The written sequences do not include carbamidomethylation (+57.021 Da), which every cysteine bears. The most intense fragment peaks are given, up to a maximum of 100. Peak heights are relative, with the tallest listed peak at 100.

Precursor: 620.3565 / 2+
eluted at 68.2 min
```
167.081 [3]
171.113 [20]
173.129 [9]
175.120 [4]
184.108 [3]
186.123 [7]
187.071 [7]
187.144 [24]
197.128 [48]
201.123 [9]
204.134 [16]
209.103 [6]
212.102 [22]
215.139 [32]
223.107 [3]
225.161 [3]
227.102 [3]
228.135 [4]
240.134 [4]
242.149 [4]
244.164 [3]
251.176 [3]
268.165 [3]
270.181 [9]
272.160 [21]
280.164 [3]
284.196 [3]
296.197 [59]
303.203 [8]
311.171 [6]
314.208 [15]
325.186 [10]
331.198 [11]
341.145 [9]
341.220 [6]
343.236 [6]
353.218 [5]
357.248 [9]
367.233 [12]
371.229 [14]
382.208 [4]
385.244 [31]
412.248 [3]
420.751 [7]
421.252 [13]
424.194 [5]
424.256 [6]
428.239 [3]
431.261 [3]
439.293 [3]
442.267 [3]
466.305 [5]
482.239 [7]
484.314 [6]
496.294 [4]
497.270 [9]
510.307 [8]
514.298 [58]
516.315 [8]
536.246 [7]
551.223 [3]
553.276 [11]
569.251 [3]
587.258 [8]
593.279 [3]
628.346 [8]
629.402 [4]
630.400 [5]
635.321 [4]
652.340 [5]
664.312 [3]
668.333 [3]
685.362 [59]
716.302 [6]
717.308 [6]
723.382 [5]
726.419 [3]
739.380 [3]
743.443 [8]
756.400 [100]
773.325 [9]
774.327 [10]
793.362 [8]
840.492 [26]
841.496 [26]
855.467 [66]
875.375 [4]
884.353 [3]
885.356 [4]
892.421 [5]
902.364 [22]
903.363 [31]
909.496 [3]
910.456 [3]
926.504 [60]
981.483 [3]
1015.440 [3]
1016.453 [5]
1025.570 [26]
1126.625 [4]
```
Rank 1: ITVAVAGNPNVGK [high, 99%]
Modified residues: none
Formula: C54H94N16O17
Calculated mass: 1238.6983 Da
Precursor error: +0.1 ppm
Share of listed intensity explained: 66%
Bond coverage: 10 of 12
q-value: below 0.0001
From protein: Ferrous iron transport protein B (feoB, O67296)
Position in protein: 4-16
Protein's organism: Aquifex aeolicus
Peak annotations: 204.134 (y_2), 303.203 (y_3), 514.298 (y_5), 628.346 (y_6), 685.362 (y_7), 756.400 (y_8), 855.467 (y_9), 428.239 (y_9^2+), 926.504 (y_10), 1025.570 (y_11), 1126.625 (y_12), 215.139 (b_2), 314.208 (b_3), 385.244 (b_4), 484.314 (b_5), 726.419 (b_8), 186.123 (y_2-18), 497.270 (y_5-17), 668.333 (y_7-17), 739.380 (y_8-17), 197.128 (b_2-18), 296.197 (b_3-18), 367.233 (b_4-18), 466.305 (b_5-18), 187.144 (a_2), 357.248 (a_4), 171.113 (internal-VA), 173.129 (internal-TV-28), 184.108 (internal-NP-28), 201.123 (internal-TV), 212.102 (internal-NP), 228.135 (internal-VAG), 242.149 (internal-AVA), 270.181 (internal-VAV), 272.160 (internal-TVA), 311.171 (internal-PNV), 341.220 (internal-VAVA), 371.229 (internal-TVAV)
Probably co-isolated: HATNYEGEIPNLGKPSK (3+), giving 209.103 (b_2), 331.198 (y_3), 424.194 (b_4), 516.315 (y_5), 587.258 (b_5), 629.402 (y_6), 716.302 (b_6), 743.443 (y_7), 773.325 (b_7), 840.492 (y_8), 902.364 (b_8)

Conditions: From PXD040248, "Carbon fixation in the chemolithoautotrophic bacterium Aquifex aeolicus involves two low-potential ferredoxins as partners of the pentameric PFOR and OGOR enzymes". The biological material was derived from Aquifex aeolicus. Conditions of this sample: strain: VF5; material: cells; medium: SME mineral medium with thiosulfate under H2/CO2; time: late exponential phase; extract: total protein extract (5% SDS), S-Trap digestion. Proteolysis: trypsin. Instrument: Q Exactive (fragmentation by HCD).